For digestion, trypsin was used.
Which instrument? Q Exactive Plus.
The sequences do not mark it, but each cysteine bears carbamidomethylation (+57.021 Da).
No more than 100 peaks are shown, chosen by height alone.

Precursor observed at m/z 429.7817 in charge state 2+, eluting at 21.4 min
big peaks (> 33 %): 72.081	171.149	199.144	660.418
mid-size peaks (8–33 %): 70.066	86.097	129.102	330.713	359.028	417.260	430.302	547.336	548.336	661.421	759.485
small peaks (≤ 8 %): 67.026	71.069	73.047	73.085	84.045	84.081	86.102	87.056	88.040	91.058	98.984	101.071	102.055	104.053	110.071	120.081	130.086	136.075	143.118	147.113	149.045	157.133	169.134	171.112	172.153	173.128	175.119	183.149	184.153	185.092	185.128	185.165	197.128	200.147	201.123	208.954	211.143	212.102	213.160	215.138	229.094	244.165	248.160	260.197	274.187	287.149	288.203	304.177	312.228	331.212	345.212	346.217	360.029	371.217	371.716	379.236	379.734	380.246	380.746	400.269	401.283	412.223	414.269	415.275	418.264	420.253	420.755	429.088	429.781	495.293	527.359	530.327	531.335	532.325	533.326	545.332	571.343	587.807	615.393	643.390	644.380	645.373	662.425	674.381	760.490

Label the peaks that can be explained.
70.07 Imm-P | 71.07 Imm-P isotope | 72.08 Imm-V | 73.09 Imm-V isotope | 84.08 Imm-K-NH3 | 86.10 Imm-L/I | 120.08 Imm-F | 129.10 y1-H2O+ | 130.09 y1-NH3+ | 147.11 y1+ | 171.15 a2+ | 172.15 a2+ isotope | 185.17 VL-CO internal | 199.14 b2+ | 200.15 b2+ isotope | 213.16 VL internal | 244.17 y2+ | 304.18 FR internal | 312.23 b3+ | 330.71 y5++ | 331.21 y5++ isotope | 380.25 y6++ | 380.75 y6++ isotope | 400.27 y3+ | 417.26 LFR internal | 418.26 LFR internal isotope | 429.78 parent++ | 547.34 y4+ | 548.34 y4+ isotope | 615.39 b5+ | 643.39 y5-NH3+ | 660.42 y5+ | 661.42 y5+ isotope | 662.43 y5+ 2nd isotope | 759.49 y6+ | 760.49 y6+ isotope

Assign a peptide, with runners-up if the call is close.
{"VVLFRPK": "99%"}

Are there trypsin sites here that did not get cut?
None present.

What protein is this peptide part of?
Protein disulfide-isomerase (NEZAVI_LOCUS3568, A0A9P0H442), residues 199 to 205.

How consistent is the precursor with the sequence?
The theoretical value, m/z 429.7816, yields a relative error of +0.2 ppm.

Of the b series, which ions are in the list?
b2, b3 and b5.